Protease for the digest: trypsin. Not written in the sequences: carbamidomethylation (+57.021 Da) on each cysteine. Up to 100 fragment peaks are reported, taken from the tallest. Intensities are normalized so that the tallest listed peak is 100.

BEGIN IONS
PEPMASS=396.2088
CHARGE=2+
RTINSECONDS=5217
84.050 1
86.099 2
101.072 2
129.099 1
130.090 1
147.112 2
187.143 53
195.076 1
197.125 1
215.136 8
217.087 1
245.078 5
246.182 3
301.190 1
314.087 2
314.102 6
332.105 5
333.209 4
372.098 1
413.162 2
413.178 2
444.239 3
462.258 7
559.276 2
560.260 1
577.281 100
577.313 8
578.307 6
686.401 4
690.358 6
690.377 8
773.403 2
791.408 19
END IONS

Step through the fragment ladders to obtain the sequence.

Taking the precursor at m/z 396.2088 with its charge of 2+, we get a neutral mass of 790.403 Da.

In the y series, reading runs from the C-terminus and begins at water plus a proton (19.018):
y1 147.112: +128.094 = K
y2 246.182: +99.070 = V
y3 333.209: +87.027 = S
y4 462.258: +129.049 = E
y5 577.281: +115.023 = D
y6 690.358: +113.077 = L/I
Delta (MH+ - last y): 101.05 = T

The matched peptide is TIDESVK, calculated mass 790.407 Da. Telling L from I takes more than these masses.

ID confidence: almost certain, 99%
Marked peaks: 86.099 = imm L/I; 147.112 = y1; 187.143 = a2; 197.125 = b2-H2O; 215.136 = b2; 246.182 = y2; 332.105 = DES internal; 333.209 = y3; 444.239 = y4-H2O; 462.258 = y4; 559.276 = y5-H2O; 560.260 = y5-NH3; 577.281 = y5; 690.358 = y6; 791.408 = prec